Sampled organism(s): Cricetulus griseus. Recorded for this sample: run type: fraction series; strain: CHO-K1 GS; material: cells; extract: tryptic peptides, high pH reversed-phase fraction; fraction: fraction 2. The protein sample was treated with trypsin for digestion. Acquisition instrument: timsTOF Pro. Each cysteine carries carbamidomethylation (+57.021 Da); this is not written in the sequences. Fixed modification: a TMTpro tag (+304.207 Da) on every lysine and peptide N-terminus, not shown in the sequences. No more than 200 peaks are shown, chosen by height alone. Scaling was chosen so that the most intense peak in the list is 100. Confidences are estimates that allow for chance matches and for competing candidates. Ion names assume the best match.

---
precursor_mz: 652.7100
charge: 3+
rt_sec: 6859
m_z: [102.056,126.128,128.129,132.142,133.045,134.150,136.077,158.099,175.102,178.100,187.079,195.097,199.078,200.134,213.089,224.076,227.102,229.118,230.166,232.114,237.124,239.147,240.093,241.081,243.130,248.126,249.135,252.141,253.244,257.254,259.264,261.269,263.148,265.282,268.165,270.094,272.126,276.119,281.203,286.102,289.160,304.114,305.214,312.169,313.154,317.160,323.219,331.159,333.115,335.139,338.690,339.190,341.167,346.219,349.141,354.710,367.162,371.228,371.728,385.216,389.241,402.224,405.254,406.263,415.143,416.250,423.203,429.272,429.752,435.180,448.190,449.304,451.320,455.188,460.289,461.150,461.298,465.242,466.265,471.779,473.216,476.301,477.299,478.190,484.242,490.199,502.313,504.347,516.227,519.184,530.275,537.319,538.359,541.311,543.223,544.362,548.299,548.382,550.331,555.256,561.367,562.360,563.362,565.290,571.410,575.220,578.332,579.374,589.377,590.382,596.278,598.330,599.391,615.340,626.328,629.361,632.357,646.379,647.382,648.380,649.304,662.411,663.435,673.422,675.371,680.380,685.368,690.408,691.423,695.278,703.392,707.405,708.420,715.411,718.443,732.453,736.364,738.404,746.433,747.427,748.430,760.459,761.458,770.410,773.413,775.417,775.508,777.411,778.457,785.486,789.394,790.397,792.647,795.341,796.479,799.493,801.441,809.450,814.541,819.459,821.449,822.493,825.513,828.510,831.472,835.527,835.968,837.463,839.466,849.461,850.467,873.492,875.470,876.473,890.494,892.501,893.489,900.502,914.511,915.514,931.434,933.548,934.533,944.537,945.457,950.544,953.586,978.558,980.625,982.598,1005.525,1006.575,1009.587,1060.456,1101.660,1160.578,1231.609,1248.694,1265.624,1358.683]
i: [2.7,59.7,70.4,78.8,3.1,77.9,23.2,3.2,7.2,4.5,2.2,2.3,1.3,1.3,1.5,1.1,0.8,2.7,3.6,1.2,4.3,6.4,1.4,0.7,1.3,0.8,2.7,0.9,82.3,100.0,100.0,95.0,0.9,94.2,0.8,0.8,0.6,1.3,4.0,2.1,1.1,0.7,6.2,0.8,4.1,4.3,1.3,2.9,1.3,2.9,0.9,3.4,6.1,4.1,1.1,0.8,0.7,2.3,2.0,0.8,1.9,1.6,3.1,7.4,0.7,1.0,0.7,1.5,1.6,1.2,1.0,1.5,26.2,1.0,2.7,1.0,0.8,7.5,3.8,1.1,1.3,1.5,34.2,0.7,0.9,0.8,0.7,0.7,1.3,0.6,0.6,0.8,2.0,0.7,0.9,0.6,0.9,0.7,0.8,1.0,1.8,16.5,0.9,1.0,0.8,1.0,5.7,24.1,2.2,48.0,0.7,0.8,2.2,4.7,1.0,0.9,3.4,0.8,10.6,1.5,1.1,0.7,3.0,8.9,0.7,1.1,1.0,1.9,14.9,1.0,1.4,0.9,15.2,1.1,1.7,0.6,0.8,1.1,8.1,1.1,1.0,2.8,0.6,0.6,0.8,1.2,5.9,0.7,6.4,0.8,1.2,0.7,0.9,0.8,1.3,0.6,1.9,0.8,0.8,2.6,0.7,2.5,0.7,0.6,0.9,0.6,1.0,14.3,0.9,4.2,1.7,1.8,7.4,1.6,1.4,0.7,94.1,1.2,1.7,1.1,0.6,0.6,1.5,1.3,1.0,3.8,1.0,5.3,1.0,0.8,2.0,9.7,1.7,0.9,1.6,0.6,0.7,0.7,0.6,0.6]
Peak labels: y1 +K = 451.320, y2 +Q = 579.374, y3 +E = 708.420, y3(2+) = 354.710, y4 +E = 837.463, y5 +L = 950.544, b1 +T = 406.263, b2 +A = 477.299, b3 +L = 590.382, b4 +T = 691.423, b5 +S = 778.457, b6 +D = 893.489, b7 +I = 1006.575, b9 +LE = 1248.694, y2-H2O = 561.367, y3-H2O = 690.408, y4-H2O = 819.459, b4-H2O = 673.422, b5-H2O = 760.459, b6-H2O = 875.470, a2 = 449.304, a4 = 663.435, parent(2+) = 978.558, int TSD-H2O = 286.102, int TSD = 304.114, imm E = 102.056, whole tag = 305.214, reporter ion = 126.128, reporter ion = 128.129, reporter ion = 132.142, reporter ion = 134.150, b5-H2O isotope = 761.458, b6-H2O isotope = 876.473
Matches:
1. TALTSDILEEQK [0.99]
PTMs: only the fixed ones
Theoretical neutral mass: 1955.1072 Da
Precursor mass error: +0.5 ppm
Bonds covered: 11 of 11